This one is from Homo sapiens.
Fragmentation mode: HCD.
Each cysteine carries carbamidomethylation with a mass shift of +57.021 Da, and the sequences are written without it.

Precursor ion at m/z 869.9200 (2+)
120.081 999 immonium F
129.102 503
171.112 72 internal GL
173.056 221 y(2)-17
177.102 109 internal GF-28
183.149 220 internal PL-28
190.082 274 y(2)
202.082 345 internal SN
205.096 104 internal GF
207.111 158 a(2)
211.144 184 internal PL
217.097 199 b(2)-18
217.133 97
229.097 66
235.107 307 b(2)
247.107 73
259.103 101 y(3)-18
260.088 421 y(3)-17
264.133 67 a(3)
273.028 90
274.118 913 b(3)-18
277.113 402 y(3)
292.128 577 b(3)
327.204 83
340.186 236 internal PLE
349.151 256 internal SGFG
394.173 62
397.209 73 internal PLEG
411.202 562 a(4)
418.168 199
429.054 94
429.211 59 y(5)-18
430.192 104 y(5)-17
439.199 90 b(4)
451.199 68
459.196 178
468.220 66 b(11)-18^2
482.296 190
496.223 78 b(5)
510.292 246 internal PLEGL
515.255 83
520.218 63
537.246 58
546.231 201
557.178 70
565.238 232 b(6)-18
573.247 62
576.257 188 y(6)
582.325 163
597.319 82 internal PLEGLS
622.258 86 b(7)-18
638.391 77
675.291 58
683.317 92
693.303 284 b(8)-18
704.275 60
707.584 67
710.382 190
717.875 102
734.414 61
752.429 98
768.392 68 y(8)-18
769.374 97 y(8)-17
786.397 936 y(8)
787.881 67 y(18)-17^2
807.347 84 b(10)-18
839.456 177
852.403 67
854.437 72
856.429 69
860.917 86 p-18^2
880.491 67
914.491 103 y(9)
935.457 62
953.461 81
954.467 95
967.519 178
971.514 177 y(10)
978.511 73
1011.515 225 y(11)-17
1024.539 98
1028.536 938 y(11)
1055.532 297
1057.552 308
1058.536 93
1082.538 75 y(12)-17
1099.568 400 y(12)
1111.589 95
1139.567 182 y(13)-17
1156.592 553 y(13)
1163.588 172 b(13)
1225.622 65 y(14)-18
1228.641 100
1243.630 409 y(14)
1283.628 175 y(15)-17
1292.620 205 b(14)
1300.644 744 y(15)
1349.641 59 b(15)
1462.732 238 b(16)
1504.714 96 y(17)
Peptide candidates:
- FSGFGSGAGGKPLEGLSNG	99%
Modifications: none
Elemental formula: C76H115N21O26
Calculated monoisotopic mass: 1737.8322 Da
Precursor error: -3.9 ppm
Explained intensity: 74%
From protein: Nuclear pore complex protein Nup50 (NUP50, Q9UKX7)
Protein positions: 73-91
Species: Homo sapiens
Precursor neutral mass: 1737.825 Da